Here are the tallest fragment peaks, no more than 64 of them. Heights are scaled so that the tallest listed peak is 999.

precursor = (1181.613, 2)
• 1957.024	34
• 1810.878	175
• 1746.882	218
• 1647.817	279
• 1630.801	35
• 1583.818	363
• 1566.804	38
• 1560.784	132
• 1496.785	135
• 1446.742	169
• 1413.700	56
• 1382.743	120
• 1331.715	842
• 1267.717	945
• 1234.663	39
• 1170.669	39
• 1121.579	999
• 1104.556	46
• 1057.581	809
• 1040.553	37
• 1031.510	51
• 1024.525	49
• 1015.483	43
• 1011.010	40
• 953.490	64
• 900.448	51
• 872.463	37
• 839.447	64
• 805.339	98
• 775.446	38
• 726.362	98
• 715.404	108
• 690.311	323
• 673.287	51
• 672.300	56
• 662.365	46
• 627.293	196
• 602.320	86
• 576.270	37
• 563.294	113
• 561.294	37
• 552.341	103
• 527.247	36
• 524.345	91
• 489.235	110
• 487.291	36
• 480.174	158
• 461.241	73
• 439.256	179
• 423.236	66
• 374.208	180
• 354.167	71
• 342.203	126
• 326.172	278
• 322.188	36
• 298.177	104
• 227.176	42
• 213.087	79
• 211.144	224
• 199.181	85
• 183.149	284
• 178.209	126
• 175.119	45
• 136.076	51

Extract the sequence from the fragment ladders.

The precursor is at m/z 1181.613, its charge is 2+, and its neutral mass is 2361.211 Da.

y ladder, starting at 19.018 for water plus a proton, read from the C-terminus:
y1 175.119: +156.101 = R
y2 322.188: +147.069 = F
y3 423.236: +101.048 = T
y5 627.293: +204.057 = perhaps G + M(+15.99) (order unknown)
y6 726.362: +99.069 = V
y7 839.447: +113.085 = L/I
y8 953.490: +114.043 = N
y9 1024.525: +71.035 = A
y10 1121.579: +97.054 = P
y11 1234.663: +113.084 = L/I
y12 1331.715: +97.052 = P
y13 1446.742: +115.027 = D
y14 1560.784: +114.042 = N
y15 1647.817: +87.033 = S
y16 1810.878: +163.061 = Y
MH+ exceeds the last y ion by 551.34, corresponding to a gap, not read here

b ladder, starting at 1.007 for a proton, read from the N-terminus:
b2 227.176: +226.169 = possibly L/I + L/I
b3 342.203: +115.027 = D
b4 439.256: +97.053 = P
b5 552.341: +113.085 = L/I
b6 715.404: +163.063 = Y
b? 1031.510: +316.106 = a gap, not read here

Putting the steps together: [gap 226.169]DPLYSNDPLPANLV[gap 204.057]TFR. This is not a full sequence. Mass does not tell L from I, so L stands for either.

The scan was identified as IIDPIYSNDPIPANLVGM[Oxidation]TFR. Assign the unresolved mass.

- II: calculated 226.168, observed 226.169
- GM[Oxidation]: calculated 204.057, observed 204.057
Total: 2361.204 Da calculated, 2361.211 Da from the precursor.

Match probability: 0.99
Assignments:
136.076,imm Y
175.119,y1
183.149,internal PI-CO
199.181,a2
211.144,internal PI
213.087,internal DP
227.176,b2
322.188,y2
326.172,internal IDP
342.203,b3
374.208,internal PIY
423.236,y3
439.256,b4
461.241,internal PIYS
480.174,internal YSND
489.235,internal DPIY
524.345,a5
552.341,b5
561.294,y10^2
563.294,y5-CH4SO
627.293,y5
662.365,y6-CH4SO
690.311,internal PIYSND
715.404,b6
726.362,y6
775.446,y7-CH4SO
839.447,y7
953.490,y8
1011.010,y18^2
1024.525,y9
1031.510,b9
1057.581,y10-CH4SO
1104.556,y10-NH3
1121.579,y10
1170.669,y11-CH4SO
1234.663,y11
1267.717,y12-CH4SO
1331.715,y12
1382.743,y13-CH4SO
1446.742,y13
1496.785,y14-CH4SO
1560.784,y14
1583.818,y15-CH4SO
1630.801,y15-NH3
1647.817,y15
1746.882,y16-CH4SO
1810.878,y16
1957.024,y18-CH4SO